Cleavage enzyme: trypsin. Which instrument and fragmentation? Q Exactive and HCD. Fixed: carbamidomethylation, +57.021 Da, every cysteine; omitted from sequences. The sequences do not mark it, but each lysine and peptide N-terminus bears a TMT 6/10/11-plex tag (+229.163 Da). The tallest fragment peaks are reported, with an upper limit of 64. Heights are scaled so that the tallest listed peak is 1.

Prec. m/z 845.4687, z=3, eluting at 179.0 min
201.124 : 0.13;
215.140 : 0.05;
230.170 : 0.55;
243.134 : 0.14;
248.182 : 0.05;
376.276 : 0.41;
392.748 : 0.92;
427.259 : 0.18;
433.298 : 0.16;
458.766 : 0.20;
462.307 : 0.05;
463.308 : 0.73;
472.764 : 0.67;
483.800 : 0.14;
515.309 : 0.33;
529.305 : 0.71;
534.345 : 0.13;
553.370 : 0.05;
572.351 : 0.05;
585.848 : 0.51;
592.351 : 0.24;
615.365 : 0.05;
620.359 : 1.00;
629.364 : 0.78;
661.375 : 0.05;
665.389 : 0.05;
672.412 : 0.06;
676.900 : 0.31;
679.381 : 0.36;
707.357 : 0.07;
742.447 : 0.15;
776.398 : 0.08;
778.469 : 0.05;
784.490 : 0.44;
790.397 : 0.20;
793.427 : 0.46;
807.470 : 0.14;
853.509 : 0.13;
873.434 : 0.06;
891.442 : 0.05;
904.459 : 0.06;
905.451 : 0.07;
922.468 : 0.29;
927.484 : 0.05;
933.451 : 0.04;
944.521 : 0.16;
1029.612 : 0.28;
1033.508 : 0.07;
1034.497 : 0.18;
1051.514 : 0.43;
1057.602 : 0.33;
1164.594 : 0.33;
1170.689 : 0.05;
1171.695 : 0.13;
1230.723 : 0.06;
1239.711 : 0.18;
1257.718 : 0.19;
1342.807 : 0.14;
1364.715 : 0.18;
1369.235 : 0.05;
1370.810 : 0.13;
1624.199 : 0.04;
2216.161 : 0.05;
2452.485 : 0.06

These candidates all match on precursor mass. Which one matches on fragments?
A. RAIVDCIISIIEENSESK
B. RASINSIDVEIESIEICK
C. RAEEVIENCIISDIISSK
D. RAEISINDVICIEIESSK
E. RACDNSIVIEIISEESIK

A fits best. Compare the matched b and y ions: 21 for A, 1 for B, 2 for C, 3 for D and 2 for E.

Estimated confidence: very high, 99%
Peak annotations: 201.12 (IS internal), 215.14 (IE-CO internal), 230.17 (intact tag), 243.13 (IE internal), 376.28 (y1+), 392.75 (b5++), 463.31 (y2+), 472.76 (b6++), 529.31 (b7++), 553.37 (b3-NH3+), 585.85 (b8++), 592.35 (y3+), 620.36 (b9-H2O++), 629.36 (b9++), 661.38 (y4-H2O+), 676.90 (b10-H2O++), 679.38 (y4+), 742.45 (b11++), 776.40 (y5-NH3+), 784.49 (b5+), 793.43 (y5+), 904.46 (y6-H2O+), 905.45 (y6-NH3+), 922.47 (y6+), 944.52 (b6+), 1029.61 (a7+), 1033.51 (y7-H2O+), 1051.51 (y7+), 1057.60 (b7+), 1164.59 (y8+), 1170.69 (b8+), 1239.71 (b9-H2O+), 1257.72 (b9+), 1342.81 (a10+), 1364.72 (y10+), 1370.81 (b10+)